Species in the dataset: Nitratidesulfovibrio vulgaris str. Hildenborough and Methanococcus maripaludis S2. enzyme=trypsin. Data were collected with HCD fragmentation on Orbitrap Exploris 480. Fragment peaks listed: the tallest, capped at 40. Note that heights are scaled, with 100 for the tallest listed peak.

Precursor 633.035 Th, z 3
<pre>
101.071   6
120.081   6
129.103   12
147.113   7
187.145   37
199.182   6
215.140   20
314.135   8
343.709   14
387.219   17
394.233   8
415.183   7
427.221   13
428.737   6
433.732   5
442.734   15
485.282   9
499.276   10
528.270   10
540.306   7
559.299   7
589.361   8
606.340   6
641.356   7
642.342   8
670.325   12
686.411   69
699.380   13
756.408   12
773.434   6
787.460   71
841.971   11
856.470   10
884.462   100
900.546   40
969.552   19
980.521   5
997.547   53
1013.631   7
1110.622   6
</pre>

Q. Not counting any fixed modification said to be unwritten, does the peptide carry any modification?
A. No, there is none to report.

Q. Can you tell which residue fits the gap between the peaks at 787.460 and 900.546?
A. The spacing comes out at 113.086. That corresponds to leucine or isoleucine (L/I), residue mass 113.084.

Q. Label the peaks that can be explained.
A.
| m/z | ion |
|---|---|
| 147.11 | y1 |
| 187.15 | y3 2+ |
| 589.36 | y5 |
| 686.41 | y6 |
| 343.71 | y6 2+ |
| 787.46 | y7 |
| 394.23 | y7 2+ |
| 900.55 | y8 |
| 1013.63 | y9 |
| 841.97 | y15 2+ |
| 215.14 | b2 |
| 485.28 | b4 |
| 699.38 | b6 |
| 756.41 | b7 |
| 884.46 | b8 |
| 442.73 | b8 2+ |
| 997.55 | b9 |
| 499.28 | b9 2+ |
| 1110.62 | b10 |
| 606.34 | b11 2+ |
| 129.10 | y1-H2O |
| 433.73 | b8-H2O 2+ |
| 980.52 | b9-NH3 |
| 856.47 | a8 |
| 969.55 | a9 |
| 314.14 | int PSE |
| 415.18 | int TPSE |
| 427.22 | int PSEI |
| 540.31 | int PSEIL |
| 101.07 | imm(Q) |

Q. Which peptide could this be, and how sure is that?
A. TINRVDGQIITPSEILK (confidence 0.99)